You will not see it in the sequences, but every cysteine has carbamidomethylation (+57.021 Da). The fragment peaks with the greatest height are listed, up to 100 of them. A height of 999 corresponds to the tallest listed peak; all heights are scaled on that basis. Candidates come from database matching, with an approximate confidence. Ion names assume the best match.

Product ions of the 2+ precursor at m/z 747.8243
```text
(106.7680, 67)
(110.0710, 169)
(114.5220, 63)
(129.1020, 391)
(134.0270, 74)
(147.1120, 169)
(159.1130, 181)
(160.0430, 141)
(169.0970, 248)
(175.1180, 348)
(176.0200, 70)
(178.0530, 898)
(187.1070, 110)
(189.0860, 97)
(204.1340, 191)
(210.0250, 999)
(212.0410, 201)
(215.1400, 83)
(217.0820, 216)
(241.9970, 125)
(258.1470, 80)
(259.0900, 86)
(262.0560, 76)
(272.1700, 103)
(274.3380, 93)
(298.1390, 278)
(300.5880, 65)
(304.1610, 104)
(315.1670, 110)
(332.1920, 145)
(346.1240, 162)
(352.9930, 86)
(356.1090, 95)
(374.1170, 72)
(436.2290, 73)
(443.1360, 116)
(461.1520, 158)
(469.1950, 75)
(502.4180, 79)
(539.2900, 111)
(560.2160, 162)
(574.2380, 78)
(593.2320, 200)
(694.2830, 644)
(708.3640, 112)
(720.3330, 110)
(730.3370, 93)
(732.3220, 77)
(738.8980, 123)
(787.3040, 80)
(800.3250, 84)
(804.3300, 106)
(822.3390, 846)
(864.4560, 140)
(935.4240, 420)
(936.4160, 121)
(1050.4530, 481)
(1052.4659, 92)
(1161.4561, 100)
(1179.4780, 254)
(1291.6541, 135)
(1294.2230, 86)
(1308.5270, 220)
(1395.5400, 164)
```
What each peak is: 159.1130: a2, 169.0970: b2-18, 175.1180: y1, 187.1070: b2, 298.1390: b3-18, 304.1610: y2, 346.1240: SEE internal, 356.1090: EED-18 internal, 374.1170: EED internal, 461.1520: SEED internal, 560.2160: b5, 593.2320: y4, 694.2830: y5, 804.3300: y6-18, 822.3390: y6, 935.4240: y7, 1050.4530: y8, 1179.4780: y9, 1308.5270: y10
Assignment: VSEEDIQTCEER
Confidence: 99%
Alternative assignments: none in contention
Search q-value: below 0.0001
Neutral mass: 1493.634 Da

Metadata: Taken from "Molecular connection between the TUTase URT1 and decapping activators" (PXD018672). The sample comes from Arabidopsis thaliana. The proteins had been digested by trypsin.